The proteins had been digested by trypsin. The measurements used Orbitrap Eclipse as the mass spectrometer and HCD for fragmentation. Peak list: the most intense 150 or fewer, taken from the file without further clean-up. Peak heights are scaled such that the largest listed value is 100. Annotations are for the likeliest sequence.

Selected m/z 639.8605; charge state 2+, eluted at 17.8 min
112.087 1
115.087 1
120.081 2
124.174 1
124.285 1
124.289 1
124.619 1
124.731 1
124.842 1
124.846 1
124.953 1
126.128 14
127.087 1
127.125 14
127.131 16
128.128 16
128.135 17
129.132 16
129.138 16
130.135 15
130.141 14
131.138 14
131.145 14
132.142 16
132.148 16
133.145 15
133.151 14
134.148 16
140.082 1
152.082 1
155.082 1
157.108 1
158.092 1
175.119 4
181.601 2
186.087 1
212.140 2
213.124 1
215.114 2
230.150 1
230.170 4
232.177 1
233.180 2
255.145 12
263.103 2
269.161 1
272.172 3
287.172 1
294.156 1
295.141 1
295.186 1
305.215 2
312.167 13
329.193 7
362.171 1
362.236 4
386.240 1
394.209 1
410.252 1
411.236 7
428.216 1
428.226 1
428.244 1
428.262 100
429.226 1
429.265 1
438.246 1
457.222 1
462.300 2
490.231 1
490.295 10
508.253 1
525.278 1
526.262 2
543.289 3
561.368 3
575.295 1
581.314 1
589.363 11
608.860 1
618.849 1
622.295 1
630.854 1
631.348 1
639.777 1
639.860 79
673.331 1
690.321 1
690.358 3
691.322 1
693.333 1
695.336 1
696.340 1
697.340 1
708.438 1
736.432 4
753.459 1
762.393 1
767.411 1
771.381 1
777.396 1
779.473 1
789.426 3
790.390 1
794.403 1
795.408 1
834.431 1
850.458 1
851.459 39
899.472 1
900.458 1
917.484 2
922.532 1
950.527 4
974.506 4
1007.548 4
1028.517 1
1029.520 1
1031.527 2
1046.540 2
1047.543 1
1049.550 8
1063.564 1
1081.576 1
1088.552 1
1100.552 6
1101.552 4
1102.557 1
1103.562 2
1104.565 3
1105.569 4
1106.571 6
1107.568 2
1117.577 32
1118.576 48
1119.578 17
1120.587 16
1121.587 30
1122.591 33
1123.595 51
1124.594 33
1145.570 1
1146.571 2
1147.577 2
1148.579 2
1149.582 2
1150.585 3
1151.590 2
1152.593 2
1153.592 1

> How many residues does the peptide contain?
Residues: 9.

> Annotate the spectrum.
175.119 = y(1) +R; 272.172 = y(2) +P; 329.193 = y(3) +G; 428.262 = y(4) +V; 543.289 = y(5) +D; 690.358 = y(6) +F; 789.426 = y(7) +V; 917.484 = y(8) +Q; 362.236 = b(1) +[TMTpro]-G; 490.295 = b(2) +Q; 589.363 = b(3) +V; 736.432 = b(4) +F; 851.459 = b(5) +D; 950.527 = b(6) +V; 1007.548 = b(7) +G; 157.108 = y(1)-18; 158.092 = y(1)-17; 255.145 = y(2)-17; 312.167 = y(3)-17; 410.252 = y(4)-18; 411.236 = y(4)-17; 525.278 = y(5)-18; 526.262 = y(5)-17; 673.331 = y(6)-17; 899.472 = y(8)-18; 900.458 = y(8)-17; 834.431 = b(5)-17; 462.300 = a(2); 561.368 = a(3); 708.438 = a(4); 922.532 = a(6); 630.854 = precursor-18(2+); 631.348 = precursor-17(2+); 639.860 = precursor(2+); 127.087 = int GP-28; 155.082 = int GP; 263.103 = int FD; 362.171 = int VFD; 490.231 = int QVFD; 112.087 = immonium R-17; 120.081 = immonium F; 305.215 = intact tag; 126.128 = reporter; 127.125 = reporter; 127.131 = reporter; 128.128 = reporter; 128.135 = reporter; 129.132 = reporter; 129.138 = reporter; 130.135 = reporter; 130.141 = reporter; 131.138 = reporter; 131.145 = reporter; 132.142 = reporter; 132.148 = reporter; 133.145 = reporter; 133.151 = reporter; 134.148 = reporter; 429.265 = y(4) 13C

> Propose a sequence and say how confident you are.
[TMTpro]-GQVFDVGPR (confident, 99%)

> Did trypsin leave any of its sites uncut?
No site was missed.